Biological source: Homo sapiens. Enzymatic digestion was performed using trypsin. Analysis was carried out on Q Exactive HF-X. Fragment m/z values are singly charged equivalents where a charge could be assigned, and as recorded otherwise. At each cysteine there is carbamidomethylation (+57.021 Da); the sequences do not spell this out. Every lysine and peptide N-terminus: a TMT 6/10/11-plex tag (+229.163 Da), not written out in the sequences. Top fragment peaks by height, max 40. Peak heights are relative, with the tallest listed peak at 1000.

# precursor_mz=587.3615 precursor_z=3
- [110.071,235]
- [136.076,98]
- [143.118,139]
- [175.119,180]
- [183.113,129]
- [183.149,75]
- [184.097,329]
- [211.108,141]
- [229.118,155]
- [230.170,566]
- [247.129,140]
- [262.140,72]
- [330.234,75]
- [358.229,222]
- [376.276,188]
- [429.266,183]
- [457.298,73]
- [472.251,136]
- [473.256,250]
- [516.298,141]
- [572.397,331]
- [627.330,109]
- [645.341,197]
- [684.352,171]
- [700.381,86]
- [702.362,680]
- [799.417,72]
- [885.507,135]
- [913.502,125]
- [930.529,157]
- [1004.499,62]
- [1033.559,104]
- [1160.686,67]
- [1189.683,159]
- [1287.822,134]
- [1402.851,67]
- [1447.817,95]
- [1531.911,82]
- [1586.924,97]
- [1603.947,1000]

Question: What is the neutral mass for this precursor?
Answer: Computed: 1759.063 Da. Method: (m/z − 1.00728) × 3.

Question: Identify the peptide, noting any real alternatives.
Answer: QDVQMKPVK
Reliability: 99%

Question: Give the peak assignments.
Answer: 376.276 = y1, 572.397 = y3, 1287.822 = y7, 1402.851 = y8, 358.229 = b1, 473.256 = b2, 700.381 = b4, 330.234 = a1, 230.170 = tag ion

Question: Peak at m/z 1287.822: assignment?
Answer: That peak, m/z 1287.822, is y7: the last 7 residues (VQMKPVK), charge 1+.

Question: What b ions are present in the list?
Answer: b1, b2 and b4.

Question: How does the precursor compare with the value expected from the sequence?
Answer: The calculated m/z equals 587.3618; accordingly, the error equals -0.4 ppm.